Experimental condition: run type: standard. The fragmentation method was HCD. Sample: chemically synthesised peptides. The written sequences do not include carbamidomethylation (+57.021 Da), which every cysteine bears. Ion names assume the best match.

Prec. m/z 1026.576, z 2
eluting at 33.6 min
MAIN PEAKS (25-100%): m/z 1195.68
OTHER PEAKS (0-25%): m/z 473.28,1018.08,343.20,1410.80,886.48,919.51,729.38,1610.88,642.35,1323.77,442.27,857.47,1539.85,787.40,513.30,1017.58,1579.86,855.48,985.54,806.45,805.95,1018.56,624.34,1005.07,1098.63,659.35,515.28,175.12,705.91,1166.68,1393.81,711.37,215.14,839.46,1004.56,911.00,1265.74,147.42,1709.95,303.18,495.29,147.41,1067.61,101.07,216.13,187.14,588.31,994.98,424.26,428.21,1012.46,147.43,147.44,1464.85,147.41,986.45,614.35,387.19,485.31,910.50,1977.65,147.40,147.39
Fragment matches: y1 +R at 175.12, y2 +Q at 303.18, y4 +AV at 473.28, y5 +D at 588.31, y6 +A at 659.35, y7 +Q at 787.40, y8 +V at 886.48, y9 +V at 985.54, y10 +L at 1098.63, y11 +P at 1195.68, y12 +K at 1323.77, y13 +S at 1410.80, y13++ at 705.91, y14 +E at 1539.85, y15 +A at 1610.88, y15++ at 805.95, y16 +V at 1709.95, y16++ at 855.48, y17++ +Q at 919.51, b2 +TL at 215.14, b3 +Q at 343.20, b4 +V at 442.27, b5 +A at 513.30, b6 +E at 642.35, b7 +S at 729.38, b8 +K at 857.47, b10 +PL at 1067.61, b11 +V at 1166.68, b12 +V at 1265.74, b13 +Q at 1393.81, b14 +A at 1464.85, b15 +D at 1579.86, y17-H2O++ at 910.50, y17-NH3++ at 911.00, b4-H2O at 424.26, b5-H2O at 495.29, b6-H2O at 624.34, b7-H2O at 711.37, b8-H2O at 839.46, a2 at 187.14, a5 at 485.31, a6 at 614.35, int. SK at 216.13, int. VAES at 387.19, int. QVAE at 428.21, Q immonium at 101.07, y15++ isotope at 806.45
Candidates:
#1 TLQVAESKPLVVQADAVQR (0.99)
Mods: none; Chemical formula: C89H154N26O29; Calculated mass: 2051.1375 Da; Backbone bonds with an ion: 16 of 18; Measured neutral mass: 2051.137 Da; Residues whose order the peaks leave open: T1-L2, A16-V17